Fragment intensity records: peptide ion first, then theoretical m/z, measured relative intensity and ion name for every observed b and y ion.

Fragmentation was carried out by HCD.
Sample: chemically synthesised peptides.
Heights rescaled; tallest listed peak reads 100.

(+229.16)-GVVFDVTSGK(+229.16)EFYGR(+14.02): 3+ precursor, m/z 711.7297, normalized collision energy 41
-----
189.1346;43 (y1)
246.1561;7 (y2)
287.1917;46 (b1)
386.2601;76 (b2)
409.2194;7 (y3)
485.3285;62 (b3)
521.7978;4 (y6++)
550.3085;4 (y7++)
556.2878;22 (y4)
593.8245;11 (y8++)
632.3969;18 (b4)
644.3484;8 (y9++)
685.3304;9 (y5)
693.8826;36 (y10++)
724.9293;3 (b10++)
747.4238;100 (b5)
751.3961;8 (y11++)
789.4506;11 (b11++)
824.9302;8 (y12++)
846.4922;13 (b6)
874.4645;10 (y13++)
947.5400;8 (b7)
1099.6097;5 (y7)
1186.6418;10 (y8)
1287.6895;12 (y9)
1386.7579;5 (y10)
1501.7848;5 (y11)
1648.8533;8 (y12)
1747.9216;4 (y13)
-----

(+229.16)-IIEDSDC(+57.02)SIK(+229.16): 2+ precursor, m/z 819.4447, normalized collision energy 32
-----
343.2543;34 (b1)
376.2757;100 (y1)
456.3383;12 (b2)
489.3598;6 (y2)
576.3918;6 (y3)
585.3809;9 (b3)
700.4079;25 (b4)
736.4225;27 (y4)
787.4399;11 (b5)
851.4494;5 (y5)
902.4669;19 (b6)
938.4814;20 (y6)
1053.5084;9 (y7)
1149.5295;8 (b8)
1182.5510;11 (y8)
1262.6135;33 (b9)
1295.6350;19 (y9)
-----

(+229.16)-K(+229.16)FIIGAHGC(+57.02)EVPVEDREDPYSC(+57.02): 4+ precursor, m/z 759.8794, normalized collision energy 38
-----
179.0485;49 (y1)
266.0805;31 (y2)
294.2177;5 (b1++)
367.7519;8 (b2++)
409.2656;24 (b7+++)
424.2939;15 (b3++)
428.2727;33 (b8+++)
429.1439;2 (y3)
480.8360;11 (b4++)
481.6163;37 (b9+++)
509.3467;44 (b5++)
524.6305;42 (b10+++)
526.1966;5 (y4)
544.8652;100 (b6++)
557.6533;8 (b11+++)
587.4281;6 (b1)
613.3947;27 (b7++)
641.9055;22 (b8++)
721.9208;15 (b9++)
734.4965;5 (b2)
786.4421;25 (b10++)
835.9763;8 (b11++)
837.7737;9 (b18+++)
847.5806;7 (b3)
926.3672;5 (y7)
960.6647;4 (b4)
1017.6861;8 (b5)
1041.3942;4 (y8)
1088.7233;14 (b6)
1170.4368;7 (y9)
1269.5052;5 (y10)
1366.5580;28 (y11)
1465.6263;2 (y12)
-----

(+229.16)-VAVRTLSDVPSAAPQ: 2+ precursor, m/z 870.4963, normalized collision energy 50
-----
147.0764;93 (y1)
244.1292;100 (y2)
315.1663;2 (y3)
329.2386;56 (b1)
400.2757;67 (b2)
478.8082;2 (b7++)
499.3441;29 (b3)
536.3217;31 (b8++)
585.8558;1 (b9++)
634.3822;1 (b10++)
655.4453;3 (b4)
756.4929;1 (b5)
956.6090;2 (b7)
1071.6360;16 (b8)
-----

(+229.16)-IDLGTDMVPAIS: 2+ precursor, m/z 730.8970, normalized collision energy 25
-----
219.1339;12 (y2)
290.1711;1 (y3)
343.2543;2 (b1)
387.2238;84 (y4)
458.2812;2 (b2)
486.2922;2 (y5)
571.3653;2 (b3)
628.3867;1 (b4)
729.4344;2 (b5)
844.4614;21 (b6)
975.5018;29 (b7)
1074.5703;100 (b8)
1242.6602;7 (b10)
-----

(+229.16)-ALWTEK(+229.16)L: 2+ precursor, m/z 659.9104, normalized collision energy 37
-----
301.2073;100 (b1)
414.2914;84 (b2)
489.3598;35 (y2)
594.3631;26 (b6++)
600.3707;40 (b3)
618.4024;23 (y3)
701.4184;22 (b4)
719.4501;51 (y4)
830.4610;27 (b5)
905.5294;52 (y5)
1018.6135;27 (y6)
-----

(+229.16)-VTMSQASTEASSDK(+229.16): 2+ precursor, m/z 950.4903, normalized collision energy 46
-----
329.2386;87 (b1)
376.2757;100 (y1)
430.2863;76 (b2)
491.3027;9 (y2)
561.3268;34 (b3)
578.3347;9 (y3)
648.3588;26 (b4)
665.3668;23 (y4)
736.4039;9 (y5)
776.4174;24 (b5)
847.4545;11 (b6)
865.4465;3 (y6)
934.4865;5 (b7)
1053.5261;2 (y8)
-----

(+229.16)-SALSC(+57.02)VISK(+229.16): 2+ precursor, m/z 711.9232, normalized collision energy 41
-----
317.2022;58 (b1)
376.2757;56 (y1)
388.2393;100 (b2)
463.3078;98 (y2)
501.3234;70 (b3)
576.3918;62 (y3)
588.3555;44 (b4)
675.4603;27 (y4)
748.3861;91 (b5)
835.4909;25 (y5)
847.4545;74 (b6)
922.5229;45 (y6)
960.5386;39 (b7)
1035.6069;15 (y7)
1047.5706;12 (b8)
1106.6440;13 (y8)
-----

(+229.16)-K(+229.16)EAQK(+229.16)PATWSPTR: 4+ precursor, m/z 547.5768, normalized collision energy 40
-----
175.1190;100 (y1)
276.1666;5 (y2)
294.2177;12 (b1++)
358.7390;29 (b2++)
373.2194;17 (y3)
394.2575;17 (b3++)
424.9463;29 (b5+++)
457.2972;5 (b6+++)
458.2868;19 (b4++)
460.2514;21 (y4)
480.9762;19 (b7+++)
514.6588;36 (b8+++)
576.6852;19 (b9+++)
605.6959;29 (b10+++)
636.9158;10 (b5++)
646.3307;21 (y5)
671.7294;19 (b12+++)
700.8960;5 (y10++)
716.4707;5 (b2)
736.4146;14 (y11++)
747.3784;19 (y6)
771.4846;12 (b8++)
787.5078;5 (b3)
800.9359;12 (y12++)
818.4155;14 (y7)
908.0402;5 (b10++)
915.4683;83 (y8)
-----

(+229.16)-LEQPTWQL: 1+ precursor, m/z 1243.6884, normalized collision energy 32
-----
260.1605;3 (y2)
343.2543;24 (b1)
446.2398;4 (y3)
472.2969;61 (b2)
600.3555;100 (b3)
644.3402;16 (y5)
697.4082;9 (b4)
772.3988;2 (y6)
798.4559;29 (b5)
984.5352;17 (b6)
1112.5938;15 (b7)
-----

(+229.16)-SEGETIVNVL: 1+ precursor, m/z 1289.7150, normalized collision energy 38
-----
231.1703;9 (y2)
317.2022;23 (b1)
446.2448;34 (b2)
503.2663;20 (b3)
632.3089;76 (b4)
733.3566;100 (b5)
846.4406;44 (b6)
945.5090;18 (b7)
1059.5520;11 (b8)
-----